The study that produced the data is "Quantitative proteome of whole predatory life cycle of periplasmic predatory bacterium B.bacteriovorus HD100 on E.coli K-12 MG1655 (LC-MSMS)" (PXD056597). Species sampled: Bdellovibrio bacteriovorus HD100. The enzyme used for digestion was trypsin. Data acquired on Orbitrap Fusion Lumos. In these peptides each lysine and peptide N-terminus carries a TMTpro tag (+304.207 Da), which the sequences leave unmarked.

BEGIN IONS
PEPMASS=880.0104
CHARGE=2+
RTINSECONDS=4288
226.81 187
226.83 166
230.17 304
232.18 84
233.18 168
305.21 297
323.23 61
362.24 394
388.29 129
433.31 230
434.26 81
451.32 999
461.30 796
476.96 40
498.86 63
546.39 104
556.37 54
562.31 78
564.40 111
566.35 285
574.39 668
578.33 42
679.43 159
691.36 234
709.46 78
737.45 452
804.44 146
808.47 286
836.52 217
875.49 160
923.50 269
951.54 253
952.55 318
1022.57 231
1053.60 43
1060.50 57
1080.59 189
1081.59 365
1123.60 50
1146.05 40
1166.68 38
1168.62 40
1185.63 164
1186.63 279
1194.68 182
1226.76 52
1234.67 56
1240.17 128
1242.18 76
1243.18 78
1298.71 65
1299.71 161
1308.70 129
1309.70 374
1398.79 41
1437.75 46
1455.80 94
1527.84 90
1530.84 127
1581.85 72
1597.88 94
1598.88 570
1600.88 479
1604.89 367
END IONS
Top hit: GVIYVDEIDK (prob. 99%)
Calculated mass: 1758.0060 Da | Matched intensity: 49% | From protein: ATP-dependent Clp protease ATP-binding subunit ClpX (clpX, Q6MH12) | Protein positions: 179-188 | Protein's organism: Bdellovibrio bacteriovorus | Measured neutral mass: 1758.006 Da | Order not fixed by the main ion series: none
Fragment ions: y1 (451.32); b2 (461.30); b3 (574.39); b4 (737.45); b1 (362.24); cleaved tag (305.21); y4 (808.47); y2 (566.35); y5 (923.50); b6 (951.54); y6 (1022.57); a2 (433.31); b5 (836.52); b7 (1080.59); y7 (1185.63); y3 (679.43); b9 (1308.70); a3 (546.39); a4 (709.46); y8 (1298.71)